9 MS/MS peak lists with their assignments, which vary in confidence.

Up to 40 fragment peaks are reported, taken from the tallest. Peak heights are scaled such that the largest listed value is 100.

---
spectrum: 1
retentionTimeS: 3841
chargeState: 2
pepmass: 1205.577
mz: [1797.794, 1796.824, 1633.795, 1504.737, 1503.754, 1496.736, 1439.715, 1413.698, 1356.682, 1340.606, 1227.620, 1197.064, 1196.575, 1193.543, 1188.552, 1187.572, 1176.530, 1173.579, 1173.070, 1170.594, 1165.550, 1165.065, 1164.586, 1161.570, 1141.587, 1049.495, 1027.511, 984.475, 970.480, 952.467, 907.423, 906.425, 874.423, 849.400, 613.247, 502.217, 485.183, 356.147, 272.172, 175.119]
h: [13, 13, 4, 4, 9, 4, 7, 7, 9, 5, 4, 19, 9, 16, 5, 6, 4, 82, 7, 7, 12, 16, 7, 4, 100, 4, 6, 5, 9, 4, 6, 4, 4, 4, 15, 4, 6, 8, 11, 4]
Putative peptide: unknown

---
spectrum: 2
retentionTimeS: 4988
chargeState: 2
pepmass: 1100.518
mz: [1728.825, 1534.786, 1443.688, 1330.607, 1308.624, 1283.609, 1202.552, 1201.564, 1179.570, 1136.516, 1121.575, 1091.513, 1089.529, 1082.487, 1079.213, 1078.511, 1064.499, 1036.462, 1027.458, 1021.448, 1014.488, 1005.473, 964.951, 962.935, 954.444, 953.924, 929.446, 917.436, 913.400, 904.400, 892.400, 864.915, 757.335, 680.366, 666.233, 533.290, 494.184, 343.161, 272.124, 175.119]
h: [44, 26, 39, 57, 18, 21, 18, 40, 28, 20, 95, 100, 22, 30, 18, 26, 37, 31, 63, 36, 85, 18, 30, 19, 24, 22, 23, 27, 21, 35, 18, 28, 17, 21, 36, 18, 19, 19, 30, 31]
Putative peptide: not identified

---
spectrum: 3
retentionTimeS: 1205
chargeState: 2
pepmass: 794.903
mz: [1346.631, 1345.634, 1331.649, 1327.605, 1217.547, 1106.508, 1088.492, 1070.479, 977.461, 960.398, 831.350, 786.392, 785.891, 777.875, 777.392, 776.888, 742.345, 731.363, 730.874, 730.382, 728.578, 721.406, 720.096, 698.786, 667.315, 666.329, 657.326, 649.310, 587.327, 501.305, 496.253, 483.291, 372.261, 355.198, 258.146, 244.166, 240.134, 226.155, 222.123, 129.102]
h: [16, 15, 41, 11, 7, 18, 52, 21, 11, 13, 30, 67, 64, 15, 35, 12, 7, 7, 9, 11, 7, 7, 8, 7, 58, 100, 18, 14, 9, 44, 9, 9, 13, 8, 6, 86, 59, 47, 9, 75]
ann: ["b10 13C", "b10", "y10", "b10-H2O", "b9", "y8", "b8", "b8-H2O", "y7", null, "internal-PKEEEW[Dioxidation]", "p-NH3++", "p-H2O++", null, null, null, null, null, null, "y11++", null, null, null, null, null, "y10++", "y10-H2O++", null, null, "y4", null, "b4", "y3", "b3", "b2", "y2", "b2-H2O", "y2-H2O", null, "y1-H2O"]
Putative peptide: EKPKEEEW[Dioxidation]EKPK [fairly confident, 85%]; or none of these [doubtful, 15%]

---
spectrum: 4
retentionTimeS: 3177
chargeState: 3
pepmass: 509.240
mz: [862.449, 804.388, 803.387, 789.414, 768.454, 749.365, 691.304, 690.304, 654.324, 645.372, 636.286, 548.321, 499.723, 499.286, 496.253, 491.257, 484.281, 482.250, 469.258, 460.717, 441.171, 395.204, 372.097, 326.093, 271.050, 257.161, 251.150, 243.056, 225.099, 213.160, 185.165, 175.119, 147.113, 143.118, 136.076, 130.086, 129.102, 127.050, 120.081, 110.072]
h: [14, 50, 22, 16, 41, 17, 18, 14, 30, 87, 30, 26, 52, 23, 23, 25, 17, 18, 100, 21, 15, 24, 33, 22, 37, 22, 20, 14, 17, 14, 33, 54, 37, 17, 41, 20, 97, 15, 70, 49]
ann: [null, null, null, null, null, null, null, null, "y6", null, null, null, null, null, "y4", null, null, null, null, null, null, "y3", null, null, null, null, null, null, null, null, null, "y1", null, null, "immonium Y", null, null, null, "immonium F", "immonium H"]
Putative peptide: NISH[Carbamidomethyl]DTFGTTYGR [doubtful, 20%]; or [Carbamidomethyl]-NISHDTFGTTYGR [doubtful, 10%]; or none of these [leaning, 70%]
Same sequence; the site is what is uncertain.

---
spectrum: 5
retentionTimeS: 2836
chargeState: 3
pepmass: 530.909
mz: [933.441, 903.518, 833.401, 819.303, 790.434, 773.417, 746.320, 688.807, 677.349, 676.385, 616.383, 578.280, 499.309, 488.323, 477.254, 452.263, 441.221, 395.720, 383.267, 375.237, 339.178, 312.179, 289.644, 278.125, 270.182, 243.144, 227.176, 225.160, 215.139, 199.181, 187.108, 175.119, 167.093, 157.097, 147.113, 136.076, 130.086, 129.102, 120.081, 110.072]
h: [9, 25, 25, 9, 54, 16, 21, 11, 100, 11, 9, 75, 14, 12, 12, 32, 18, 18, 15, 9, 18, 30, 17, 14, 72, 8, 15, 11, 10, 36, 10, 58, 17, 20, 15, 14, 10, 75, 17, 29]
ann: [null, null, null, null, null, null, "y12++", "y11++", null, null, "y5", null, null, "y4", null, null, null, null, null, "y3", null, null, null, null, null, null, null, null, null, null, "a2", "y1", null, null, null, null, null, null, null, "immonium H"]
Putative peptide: VDNDENEHQLSLR with a sodium ion in place of a proton (+21.982 Da) (unlocalised) [fairly confident, 90%]

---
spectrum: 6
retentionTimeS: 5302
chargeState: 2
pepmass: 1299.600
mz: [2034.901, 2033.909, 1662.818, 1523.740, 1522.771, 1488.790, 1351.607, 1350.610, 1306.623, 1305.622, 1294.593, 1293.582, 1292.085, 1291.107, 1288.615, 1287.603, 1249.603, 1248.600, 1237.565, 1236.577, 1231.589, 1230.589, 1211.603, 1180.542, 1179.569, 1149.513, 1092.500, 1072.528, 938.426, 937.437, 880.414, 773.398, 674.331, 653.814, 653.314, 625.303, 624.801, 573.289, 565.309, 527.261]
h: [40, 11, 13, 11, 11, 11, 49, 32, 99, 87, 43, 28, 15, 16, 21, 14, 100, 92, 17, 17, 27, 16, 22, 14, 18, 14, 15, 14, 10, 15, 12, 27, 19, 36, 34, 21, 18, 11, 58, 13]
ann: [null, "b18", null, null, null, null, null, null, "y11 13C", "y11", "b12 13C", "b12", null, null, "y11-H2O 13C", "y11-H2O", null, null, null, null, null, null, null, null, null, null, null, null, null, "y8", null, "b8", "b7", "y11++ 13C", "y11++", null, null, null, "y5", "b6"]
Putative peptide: GGPPFAFVEFEDPRDAE[Carbamidomethyl]DAVYGR [doubtful, 15%]; or GGPPFAFVEFEDPRDAED[Carbamidomethyl]AVYGR [doubtful, 5%]; or GGPPFAFVEFE[Carbamidomethyl]DPRDAEDAVYGR [doubtful, 5%]; or GGPPFAFVE[Carbamidomethyl]FEDPRDAEDAVYGR [doubtful, 5%]; or none of these [leaning, 70%]
Same sequence; the site is what is uncertain.

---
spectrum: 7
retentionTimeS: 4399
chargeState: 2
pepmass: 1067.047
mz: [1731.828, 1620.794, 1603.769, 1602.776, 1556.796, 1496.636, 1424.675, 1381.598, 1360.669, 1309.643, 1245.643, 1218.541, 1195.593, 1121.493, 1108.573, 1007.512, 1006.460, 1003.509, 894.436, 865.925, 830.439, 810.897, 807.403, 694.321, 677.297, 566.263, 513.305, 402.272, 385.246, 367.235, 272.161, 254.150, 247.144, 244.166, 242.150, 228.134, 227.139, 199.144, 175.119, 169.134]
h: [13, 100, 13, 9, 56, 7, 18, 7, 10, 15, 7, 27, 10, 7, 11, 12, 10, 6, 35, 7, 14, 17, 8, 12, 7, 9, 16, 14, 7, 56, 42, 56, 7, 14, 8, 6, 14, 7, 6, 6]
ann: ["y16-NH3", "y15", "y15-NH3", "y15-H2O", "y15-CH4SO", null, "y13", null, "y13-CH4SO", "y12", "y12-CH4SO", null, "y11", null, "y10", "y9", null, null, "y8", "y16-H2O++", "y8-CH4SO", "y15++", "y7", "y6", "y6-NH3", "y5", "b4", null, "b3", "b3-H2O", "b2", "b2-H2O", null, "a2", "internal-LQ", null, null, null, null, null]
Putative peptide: [Carbamidomethyl]-LTLQPVDNSTISLQM[Oxidation]GTNK [leaning, 70%]; or none of these [doubtful, 30%]

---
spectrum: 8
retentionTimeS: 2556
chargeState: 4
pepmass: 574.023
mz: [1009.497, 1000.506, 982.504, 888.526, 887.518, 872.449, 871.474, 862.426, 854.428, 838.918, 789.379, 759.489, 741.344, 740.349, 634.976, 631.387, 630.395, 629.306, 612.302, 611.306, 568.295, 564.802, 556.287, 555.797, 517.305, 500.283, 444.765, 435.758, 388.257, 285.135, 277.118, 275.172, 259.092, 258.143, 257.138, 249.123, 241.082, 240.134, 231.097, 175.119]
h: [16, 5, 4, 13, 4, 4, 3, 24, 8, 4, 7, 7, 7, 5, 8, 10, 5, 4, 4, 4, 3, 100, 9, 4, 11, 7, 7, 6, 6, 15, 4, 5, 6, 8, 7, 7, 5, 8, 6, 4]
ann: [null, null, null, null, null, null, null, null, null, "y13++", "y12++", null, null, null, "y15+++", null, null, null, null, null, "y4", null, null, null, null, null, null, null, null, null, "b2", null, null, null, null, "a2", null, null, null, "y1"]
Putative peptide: FENPEVPREDQQQQHQQR [fairly confident, 90%]

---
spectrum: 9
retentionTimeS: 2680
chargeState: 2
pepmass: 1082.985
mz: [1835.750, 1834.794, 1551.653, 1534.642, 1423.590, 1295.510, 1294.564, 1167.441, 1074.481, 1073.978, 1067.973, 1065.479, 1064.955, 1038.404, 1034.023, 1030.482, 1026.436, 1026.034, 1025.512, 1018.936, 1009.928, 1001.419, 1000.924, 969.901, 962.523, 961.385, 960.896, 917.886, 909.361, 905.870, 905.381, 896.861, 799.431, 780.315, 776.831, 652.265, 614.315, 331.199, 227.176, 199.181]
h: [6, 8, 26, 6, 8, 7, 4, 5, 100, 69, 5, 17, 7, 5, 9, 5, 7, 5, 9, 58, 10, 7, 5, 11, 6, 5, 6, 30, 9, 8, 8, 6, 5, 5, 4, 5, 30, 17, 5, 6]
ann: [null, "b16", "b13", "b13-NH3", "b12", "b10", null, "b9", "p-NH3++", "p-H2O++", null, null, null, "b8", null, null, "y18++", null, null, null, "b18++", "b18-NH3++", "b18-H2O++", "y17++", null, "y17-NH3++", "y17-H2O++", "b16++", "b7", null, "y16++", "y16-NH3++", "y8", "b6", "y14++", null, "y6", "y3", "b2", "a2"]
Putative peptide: ILEQEEEEEQAGKPGEPSK with a potassium ion in place of a proton (+37.956 Da) (unlocalised) [fairly confident, 90%]

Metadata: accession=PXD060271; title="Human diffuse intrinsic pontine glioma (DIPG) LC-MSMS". Derived from Homo sapiens. Experimental condition: material: cells; extract: anti-Flag immunoprecipitation. Digestion of the proteins employed trypsin. Instrument: Q Exactive HF, HCD.